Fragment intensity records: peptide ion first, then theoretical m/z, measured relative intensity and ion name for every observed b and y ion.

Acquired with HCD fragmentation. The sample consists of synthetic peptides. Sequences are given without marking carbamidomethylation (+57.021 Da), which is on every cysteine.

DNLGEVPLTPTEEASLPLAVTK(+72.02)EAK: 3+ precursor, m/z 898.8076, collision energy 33
147.113 | 6 = y(1); 218.150 | 8 = y(2); 230.077 | 32 = b(2); 343.161 | 11 = b(3); 347.193 | 5 = y(3)
400.183 | 5 = b(4); 514.803 | 9 = y(9) 2+; 529.225 | 19 = b(5); 547.309 | 6 = y(4); 628.294 | 14 = b(6)
648.356 | 17 = y(5); 747.425 | 13 = y(6); 818.462 | 23 = y(7); 878.472 | 3 = y(16) 2+; 931.546 | 9 = y(8)
939.478 | 8 = b(9); 1028.599 | 100 = y(9); 1141.683 | 7 = y(10); 1228.715 | 11 = y(11); 1299.752 | 4 = y(12)
1755.938 | 3 = y(16)

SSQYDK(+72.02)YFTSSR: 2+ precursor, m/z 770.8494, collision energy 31
175.071 | 30 = b(2); 175.119 | 94 = y(1); 262.151 | 12 = y(2); 303.130 | 41 = b(3); 349.183 | 43 = y(3)
391.172 | 15 = b(6) 2+; 450.231 | 73 = y(4); 466.193 | 28 = b(4); 538.256 | 1 = y(8) 2+; 581.220 | 3 = b(5)
597.299 | 100 = y(5); 619.788 | 3 = y(9) 2+; 640.278 | 5 = b(10) 2+; 683.817 | 9 = y(10) 2+; 760.362 | 90 = y(6)
781.336 | 7 = b(6); 960.479 | 79 = y(7); 1075.505 | 90 = y(8); 1091.468 | 2 = b(8); 1238.569 | 63 = y(9)

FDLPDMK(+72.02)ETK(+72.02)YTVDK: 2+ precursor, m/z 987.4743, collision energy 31
147.113 | 58 = y(1); 262.140 | 39 = y(2); 263.103 | 62 = b(2); 361.208 | 30 = y(3); 462.256 | 44 = y(4)
463.745 | 9 = y(7) 2+; 473.239 | 5 = b(4); 588.266 | 16 = b(5); 625.319 | 29 = y(5); 675.318 | 21 = b(10) 2+
693.845 | 18 = y(10) 2+; 719.307 | 3 = b(6); 799.885 | 100 = y(12) 2+; 825.435 | 9 = y(6); 856.427 | 6 = y(13) 2+
914.422 | 19 = b(14) 2+; 919.423 | 4 = b(7); 926.483 | 35 = y(7); 1055.526 | 38 = y(8); 1149.513 | 2 = b(9)
1255.642 | 21 = y(9); 1386.682 | 16 = y(10); 1501.709 | 21 = y(11); 1598.762 | 20 = y(12)

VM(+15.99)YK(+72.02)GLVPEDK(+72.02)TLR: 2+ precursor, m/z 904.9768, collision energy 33
175.119 | 29 = y(1); 247.111 | 25 = b(2); 288.203 | 2 = y(2); 389.251 | 2 = y(3); 410.174 | 11 = b(3)
553.284 | 3 = b(9) 2+; 589.367 | 13 = y(4); 610.291 | 3 = b(4); 667.312 | 5 = b(5); 704.394 | 10 = y(5)
780.396 | 6 = b(6); 879.464 | 2 = b(7); 930.489 | 100 = y(7); 1029.557 | 29 = y(8); 1142.642 | 8 = y(9)
1199.663 | 63 = y(10); 1399.779 | 15 = y(11); 1562.842 | 16 = y(12)

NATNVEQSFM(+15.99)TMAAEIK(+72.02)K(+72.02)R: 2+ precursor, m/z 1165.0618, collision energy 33
175.119 | 100 = y(1); 186.087 | 36 = b(2); 375.235 | 52 = y(2); 575.351 | 48 = y(3); 688.435 | 42 = y(4)
817.478 | 28 = y(5); 888.515 | 43 = y(6); 959.552 | 88 = y(7); 1090.593 | 44 = y(8); 1191.640 | 84 = y(9)
1572.776 | 29 = y(12); 1829.877 | 34 = y(14)

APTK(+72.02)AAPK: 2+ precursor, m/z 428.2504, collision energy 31
147.113 | 13 = y(1); 169.097 | 15 = b(2); 235.634 | 1 = b(4) 2+; 244.166 | 34 = y(2); 270.145 | 2 = b(3)
271.153 | 1 = b(5) 2+; 293.682 | 1 = y(5) 2+; 306.671 | 1 = b(6) 2+; 315.203 | 6 = y(3); 344.205 | 4 = y(6) 2+
355.198 | 2 = b(7) 2+; 386.240 | 10 = y(4); 392.732 | 100 = y(7) 2+; 470.261 | 5 = b(4); 541.298 | 13 = b(5)
586.356 | 14 = y(5); 612.335 | 6 = b(6); 687.404 | 35 = y(6); 709.388 | 1 = b(7); 784.456 | 13 = y(7)

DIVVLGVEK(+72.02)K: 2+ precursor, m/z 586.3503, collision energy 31
147.113 | 42 = y(1); 229.118 | 100 = b(2); 328.187 | 66 = b(3); 347.229 | 24 = y(2); 373.226 | 1 = y(6) 2+
427.255 | 20 = b(4); 476.271 | 12 = y(3); 513.297 | 1 = b(9) 2+; 575.340 | 7 = y(4); 632.361 | 54 = y(5)
745.445 | 58 = y(6); 844.514 | 49 = y(7); 943.582 | 21 = y(8)

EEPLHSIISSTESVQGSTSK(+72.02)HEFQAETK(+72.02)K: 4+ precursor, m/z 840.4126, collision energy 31
147.113 | 20 = y(1); 259.092 | 18 = b(2); 289.163 | 7 = y(4) 2+; 347.229 | 31 = y(2); 448.277 | 36 = y(3)
462.245 | 4 = y(7) 2+; 503.764 | 4 = b(9) 2+; 526.767 | 6 = y(8) 2+; 547.280 | 7 = b(10) 2+; 577.319 | 5 = y(4)
595.296 | 14 = y(9) 2+; 606.288 | 5 = b(5); 648.356 | 16 = y(5); 650.325 | 12 = y(16) 3+; 679.336 | 25 = y(17) 3+
693.320 | 13 = b(6); 705.841 | 6 = b(13) 2+; 776.415 | 14 = y(6); 789.394 | 6 = y(12) 2+; 806.404 | 29 = b(7)
832.910 | 16 = y(13) 2+; 861.421 | 100 = y(14) 2+; 889.443 | 3 = y(23) 3+; 918.454 | 77 = y(24) 3+; 919.488 | 42 = b(8)
923.483 | 17 = y(7); 925.450 | 29 = y(15) 2+; 941.955 | 6 = b(18) 2+; 974.984 | 11 = y(16) 2+; 1006.520 | 26 = b(9)
1018.500 | 61 = y(17) 2+; 1052.526 | 9 = y(8); 1083.021 | 18 = y(18) 2+; 1177.061 | 16 = y(20) 2+; 1189.585 | 23 = y(9)
1194.600 | 30 = b(11); 1220.577 | 6 = y(21) 2+; 1277.119 | 4 = y(22) 2+; 1323.643 | 5 = b(12); 1389.701 | 10 = y(10)
1410.675 | 6 = b(13); 1445.707 | 1 = y(25) 2+; 1476.733 | 8 = y(11); 1509.743 | 1 = b(14)

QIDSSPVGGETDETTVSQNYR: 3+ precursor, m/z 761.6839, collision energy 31
175.119 | 35 = y(1); 242.150 | 12 = b(2); 338.182 | 26 = y(2); 357.177 | 9 = b(3); 383.696 | 4 = y(6) 2+
444.209 | 2 = b(4); 452.225 | 15 = y(3); 484.743 | 2 = y(8) 2+; 531.241 | 17 = b(5); 580.284 | 38 = y(4)
628.294 | 6 = b(6); 657.302 | 2 = y(11) 2+; 667.316 | 100 = y(5); 721.823 | 3 = y(12) 2+; 727.362 | 30 = b(7)
750.334 | 3 = y(13) 2+; 766.384 | 56 = y(6); 784.384 | 1 = b(8); 841.405 | 8 = b(9); 867.432 | 51 = y(7)
876.905 | 1 = y(16) 2+; 920.421 | 1 = y(17) 2+; 968.480 | 35 = y(8); 970.448 | 14 = b(10); 1097.522 | 18 = y(9)
1186.522 | 3 = b(12); 1212.549 | 9 = y(10); 1313.597 | 10 = y(11); 1315.565 | 3 = b(13); 1442.639 | 3 = y(12)
1499.661 | 7 = y(13)

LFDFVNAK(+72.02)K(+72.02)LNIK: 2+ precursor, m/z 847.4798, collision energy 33
147.113 | 16 = y(1); 260.197 | 16 = y(2); 261.160 | 28 = b(2); 374.240 | 33 = y(3); 376.187 | 100 = b(3)
487.324 | 40 = y(4); 523.255 | 9 = b(4); 622.324 | 5 = b(5); 687.440 | 42 = y(5); 887.556 | 39 = y(6)
958.593 | 29 = y(7); 1072.636 | 92 = y(8); 1171.704 | 35 = y(9); 1318.773 | 10 = y(10); 1433.800 | 22 = y(11)